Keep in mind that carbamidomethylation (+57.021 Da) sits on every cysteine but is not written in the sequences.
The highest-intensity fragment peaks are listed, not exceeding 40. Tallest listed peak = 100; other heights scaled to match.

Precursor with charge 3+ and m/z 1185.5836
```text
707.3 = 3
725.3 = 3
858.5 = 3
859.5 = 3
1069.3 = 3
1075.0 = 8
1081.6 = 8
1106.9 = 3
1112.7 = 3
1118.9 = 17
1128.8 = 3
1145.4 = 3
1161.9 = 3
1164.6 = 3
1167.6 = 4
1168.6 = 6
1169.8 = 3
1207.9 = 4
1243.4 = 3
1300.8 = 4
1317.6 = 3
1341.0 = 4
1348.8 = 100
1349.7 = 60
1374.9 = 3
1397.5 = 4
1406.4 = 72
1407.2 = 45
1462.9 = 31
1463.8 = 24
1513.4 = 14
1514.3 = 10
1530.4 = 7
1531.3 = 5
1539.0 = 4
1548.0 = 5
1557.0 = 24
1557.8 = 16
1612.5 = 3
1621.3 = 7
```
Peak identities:
- y(12), 1300.8
- y(21)^2, 1128.8
- y(23)^2, 1207.9
- y(26)^2, 1348.8
- y(27)^2, 1406.4
- y(28)^2, 1462.9
- y(29)^2, 1513.4
- y(30)^2, 1557.0
- b(8), 858.5
- b(7)-H2O, 725.3
Possible identities:
1) TVLQSTLDPNASAYDEAAATM(+15.99)SGKLDEINAELAK with an M+1 precursor: 0.45
2) TVLQSTLDPNASAYDEAAATM(+15.99)SGKLDEIN(+0.98)AELAK: 0.30

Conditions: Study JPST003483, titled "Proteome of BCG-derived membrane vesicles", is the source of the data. Source organism: Mycobacterium tuberculosis variant bovis BCG. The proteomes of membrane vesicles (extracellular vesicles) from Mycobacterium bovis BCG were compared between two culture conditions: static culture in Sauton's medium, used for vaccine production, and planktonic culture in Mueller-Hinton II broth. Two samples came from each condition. The sample was digested using trypsin. Acquired on LTQ Orbitrap Velos Pro. Fragment tolerance: 0.5 m/z.